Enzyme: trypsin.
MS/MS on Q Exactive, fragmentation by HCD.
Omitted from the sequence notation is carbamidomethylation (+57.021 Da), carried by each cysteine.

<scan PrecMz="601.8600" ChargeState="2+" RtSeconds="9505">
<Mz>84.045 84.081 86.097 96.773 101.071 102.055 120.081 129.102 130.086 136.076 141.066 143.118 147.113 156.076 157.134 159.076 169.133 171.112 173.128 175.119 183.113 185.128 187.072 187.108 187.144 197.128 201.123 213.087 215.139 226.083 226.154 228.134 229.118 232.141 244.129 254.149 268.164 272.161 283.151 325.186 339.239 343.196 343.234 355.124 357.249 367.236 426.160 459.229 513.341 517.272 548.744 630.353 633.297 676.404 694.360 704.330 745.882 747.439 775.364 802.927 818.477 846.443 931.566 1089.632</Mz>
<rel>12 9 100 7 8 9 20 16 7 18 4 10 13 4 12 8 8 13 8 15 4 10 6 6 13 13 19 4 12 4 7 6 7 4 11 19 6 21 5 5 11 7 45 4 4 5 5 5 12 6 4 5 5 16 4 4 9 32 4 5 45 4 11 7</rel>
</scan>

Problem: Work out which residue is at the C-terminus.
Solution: The residue is lysine (K).

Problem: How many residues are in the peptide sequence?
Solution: Its length is 12 residues.

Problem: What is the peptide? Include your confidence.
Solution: LGTLAAYGLPVK
How sure: 99%

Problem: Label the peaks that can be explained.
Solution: {"imm(K-NH3)": 84.081, "imm(L/I)": 86.097, "y1-H2O": 129.102, "y1-NH3": 130.086, "imm(Y)": 136.076, "int(GT-H2O)": 141.066, "a2": 143.118, "y1": 147.113, "int(LA-CO)": 157.134, "int(GT)": 159.076, "int(PV-CO)": 169.133, "b2": 171.112, "int(LA)": 185.128, "int(TL-CO)": 187.144, "int(PV)": 197.128, "int(TL)": 215.139, "b3-H2O": 254.149, "int(GLP)": 268.164, "b3": 272.161, "int(GTLA)": 343.196, "y3": 343.234, "b4-H2O": 367.236, "y5": 513.341, "y6": 676.404, "y7": 747.439, "y8": 818.477, "y9": 931.566, "y11": 1089.632}

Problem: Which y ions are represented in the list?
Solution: y1, y3, y5, y6, y7, y8, y9 and y11.